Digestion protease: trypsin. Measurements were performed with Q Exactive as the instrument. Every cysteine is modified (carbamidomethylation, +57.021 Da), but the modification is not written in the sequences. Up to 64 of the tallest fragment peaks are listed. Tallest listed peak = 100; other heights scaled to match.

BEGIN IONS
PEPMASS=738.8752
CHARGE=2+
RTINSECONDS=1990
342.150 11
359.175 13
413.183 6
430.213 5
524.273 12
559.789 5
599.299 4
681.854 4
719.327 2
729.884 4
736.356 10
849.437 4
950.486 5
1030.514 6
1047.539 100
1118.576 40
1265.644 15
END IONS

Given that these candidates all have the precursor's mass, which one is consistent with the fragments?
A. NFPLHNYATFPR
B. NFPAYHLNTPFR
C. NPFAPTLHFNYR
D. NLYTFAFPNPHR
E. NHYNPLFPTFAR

Final answer: C, NPFAPTLHFNYR.

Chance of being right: 99%
Labelled peaks:
| m/z | ion |
|---|---|
| 342.150 | b3-17 |
| 359.175 | b3 |
| 413.183 | b4-17 |
| 430.213 | b4 |
| 524.273 | y8^2+ |
| 559.789 | y9^2+ |
| 599.299 | y4 |
| 681.854 | y11^2+ |
| 719.327 | y5-17 |
| 736.356 | y5 |
| 849.437 | y6 |
| 950.486 | y7 |
| 1030.514 | y8-17 |
| 1047.539 | y8 |
| 1118.576 | y9 |
| 1265.644 | y10 |